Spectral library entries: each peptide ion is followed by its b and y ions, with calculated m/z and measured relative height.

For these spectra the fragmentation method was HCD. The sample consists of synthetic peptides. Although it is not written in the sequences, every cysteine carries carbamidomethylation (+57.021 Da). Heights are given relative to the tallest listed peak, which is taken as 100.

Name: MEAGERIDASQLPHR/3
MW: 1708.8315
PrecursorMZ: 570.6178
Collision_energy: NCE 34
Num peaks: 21
175.119 22 y1
205.119 4 y3(2+)
261.090 17 b2
312.178 3 y2
332.127 2 b3
409.231 31 y3
487.224 2 b9(2+)
522.315 9 y4
596.831 3 y10(2+)
650.373 3 y5
661.352 4 y11(2+)
689.863 22 y12(2+)
725.381 100 y13(2+)
737.405 5 y6
789.903 56 y14(2+)
808.442 10 y7
902.404 3 b8
923.469 4 y8
1036.553 3 y9
1060.473 4 b10
1188.531 5 b11

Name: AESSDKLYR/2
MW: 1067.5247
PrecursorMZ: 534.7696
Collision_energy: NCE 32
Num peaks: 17
175.119 23 y1
201.087 46 b2
288.119 5 b3
290.184 4 y4(2+)
338.182 14 y2
347.698 5 y5(2+)
391.214 12 y6(2+)
434.730 66 y7(2+)
451.266 20 y3
490.178 2 b5
499.251 25 y8(2+)
579.361 36 y4
694.388 29 y5
731.357 3 b7
781.420 31 y6
868.452 100 y7
997.495 7 y8

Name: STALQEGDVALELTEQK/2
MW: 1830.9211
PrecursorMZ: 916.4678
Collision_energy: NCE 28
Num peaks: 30
147.113 6 y1
189.087 5 b2
260.124 63 b3
275.171 16 y2
373.208 46 b4
404.214 17 y3
501.267 22 b5
505.262 47 y4
618.346 41 y5
630.309 21 b6
687.331 4 b7
730.367 17 y13(2+)
747.388 43 y6
786.909 16 y14(2+)
802.358 11 b8
822.428 5 y15(2+)
860.472 41 y7
901.426 12 b9
931.509 77 y8
972.463 8 b10
1030.578 30 y9
1085.547 5 b11
1145.605 20 y10
1202.626 100 y11
1214.590 5 b12
1327.674 2 b13
1331.669 85 y12
1459.728 35 y13
1572.812 5 y14
1643.849 2 y15

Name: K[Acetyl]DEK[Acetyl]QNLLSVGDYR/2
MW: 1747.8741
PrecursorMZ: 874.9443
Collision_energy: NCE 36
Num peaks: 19
175.119 11 y1
286.140 23 b2
338.182 100 y2
415.182 20 b3
453.209 2 y3
510.231 14 y4
585.288 8 b4
609.299 9 y5
696.331 36 y6
713.346 3 b5
809.415 25 y7
827.389 2 b6
922.499 14 y8
940.473 2 b7
1036.542 24 y9
1164.601 17 y10
1334.706 8 y11
1463.749 4 y12
1578.776 4 y13

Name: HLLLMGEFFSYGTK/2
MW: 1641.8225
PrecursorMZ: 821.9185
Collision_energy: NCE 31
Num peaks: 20
147.113 7 y1
248.160 4 y2
251.150 100 b2
305.182 9 y3
364.234 42 b3
468.245 12 y4
477.318 14 b4
555.277 16 y5
608.359 3 b5
702.346 10 y6
794.423 5 b7
849.414 9 y7
941.491 4 b8
978.457 4 y8
1035.478 21 y9
1088.560 4 b9
1166.519 24 y10
1279.603 31 y11
1392.687 39 y12
1505.771 4 y13

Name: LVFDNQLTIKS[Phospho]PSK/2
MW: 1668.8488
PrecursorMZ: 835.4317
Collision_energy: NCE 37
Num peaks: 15
147.113 41 y1
213.160 100 b2
234.145 27 y2
331.198 81 y3
360.228 12 b3
475.255 13 b4
498.196 14 y4
589.298 11 b5
598.308 11 y10(2+)
626.291 19 y5
717.357 13 b6
739.375 13 y6
840.423 33 y7
953.507 14 y8
1195.608 16 y10

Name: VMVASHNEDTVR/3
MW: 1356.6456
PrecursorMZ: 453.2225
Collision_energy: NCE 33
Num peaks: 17
175.119 27 y1
231.116 47 b2
274.187 4 y2
330.185 2 b3
375.235 32 y3
435.707 92 y7(2+)
479.223 75 y8(2+)
490.262 18 y4
514.741 71 y9(2+)
564.276 76 y10(2+)
619.305 29 y5
629.796 29 y11(2+)
733.348 100 y6
870.406 25 y7
957.438 38 y8
1028.476 31 y9
1127.544 2 y10

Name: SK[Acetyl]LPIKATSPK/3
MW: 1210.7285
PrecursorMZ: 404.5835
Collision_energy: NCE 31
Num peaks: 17
147.113 12 y1
244.166 38 y2
258.145 72 b2
316.192 9 y6(2+)
331.198 14 y3
371.229 38 b3
372.734 6 y7(2+)
421.261 100 y8(2+)
432.245 12 y4
468.282 10 b4
477.803 34 y9(2+)
503.282 51 y5
562.856 6 y10(2+)
581.366 2 b5
631.377 65 y6
744.461 26 y7
841.514 32 y8